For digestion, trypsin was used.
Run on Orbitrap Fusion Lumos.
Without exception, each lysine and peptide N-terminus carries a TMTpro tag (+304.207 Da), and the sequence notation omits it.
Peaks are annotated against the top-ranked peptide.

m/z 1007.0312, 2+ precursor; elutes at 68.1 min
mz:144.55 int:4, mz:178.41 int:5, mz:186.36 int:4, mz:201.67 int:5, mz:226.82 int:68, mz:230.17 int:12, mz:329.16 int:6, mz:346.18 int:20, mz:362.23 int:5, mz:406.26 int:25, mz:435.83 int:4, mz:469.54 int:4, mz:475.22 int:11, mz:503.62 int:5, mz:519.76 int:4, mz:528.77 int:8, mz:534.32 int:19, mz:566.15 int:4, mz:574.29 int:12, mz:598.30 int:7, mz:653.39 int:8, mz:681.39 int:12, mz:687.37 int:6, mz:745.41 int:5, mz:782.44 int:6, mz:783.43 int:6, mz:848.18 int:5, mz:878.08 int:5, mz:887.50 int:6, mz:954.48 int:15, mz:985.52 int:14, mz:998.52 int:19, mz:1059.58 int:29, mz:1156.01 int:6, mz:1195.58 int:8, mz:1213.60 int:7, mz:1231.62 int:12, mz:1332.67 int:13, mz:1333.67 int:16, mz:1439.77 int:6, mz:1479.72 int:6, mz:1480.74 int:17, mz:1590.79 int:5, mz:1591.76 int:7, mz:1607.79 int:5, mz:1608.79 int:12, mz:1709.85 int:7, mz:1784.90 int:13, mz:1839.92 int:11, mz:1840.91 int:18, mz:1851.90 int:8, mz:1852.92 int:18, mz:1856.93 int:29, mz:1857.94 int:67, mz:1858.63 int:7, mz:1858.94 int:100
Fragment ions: y10 (1059.58); b1 (406.26); y3 (346.18); b2 (534.32); parent-NH3^2+ (998.52); y13 iso1 (1333.67); b6 (954.48); y13 (1332.67); y12 (1231.62); y5 (574.29); b3 (681.39); y4 (475.22); b9-H2O (1195.58); a3 (653.39); b9 (1213.60); b11 (1439.77); y3-NH3 (329.16); y7-NH3 (783.43); y14 (1479.72); y6 (687.37); b4 (782.44); y8 (887.50); y15-NH3 (1590.79); y15 (1607.79)
Assignment: TQFTGDTASLLVENGR
Confidence: confident, 99%
PTMs: only the fixed ones; Formula: C80[13C]7H142N22[15N]2O30; Calculated monoisotopic mass: 2012.0499 Da; Share of listed intensity explained: 36%; Backbone bonds with an ion: 11 of 15; Observed mass: 2012.048 Da